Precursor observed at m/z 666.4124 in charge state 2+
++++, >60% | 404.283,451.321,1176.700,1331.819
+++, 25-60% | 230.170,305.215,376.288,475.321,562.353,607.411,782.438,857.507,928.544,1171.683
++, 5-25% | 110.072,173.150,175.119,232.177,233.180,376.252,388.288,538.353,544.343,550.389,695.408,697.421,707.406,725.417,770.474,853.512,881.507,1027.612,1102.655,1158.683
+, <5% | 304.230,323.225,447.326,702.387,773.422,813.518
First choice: (+304.21)-VASYGVK(+304.21)
Est. probability: 0.90
Not ruled out: (+304.21)-AVYGVSK(+304.21) - 0.05
Different peptides fit this precursor.
Modifications: a TMTpro tag on the N-terminus and a TMTpro tag on K7; Mass error: -0.3 ppm; Share of listed intensity explained: 67%; Bond coverage: 6 of 6
Peak assignments (top candidate):
451.321: y1
550.389: y2
607.411: y3
770.474: y4
857.507: y5
928.544: y6
404.283: b1
475.321: b2
562.353: b3
725.417: b4
782.438: b5
881.507: b6
544.343: b3-H2O
707.406: b4-H2O
376.288: a1
447.326: a2
697.421: a4
853.512: a6
1331.819: p
305.215: intact tag

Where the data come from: The sample under study is from Homo sapiens. The protein sample was treated with trypsin for digestion. The instrument in this experiment was Q Exactive HF-X. Charge deconvolution was applied to those fragments whose charge was readable.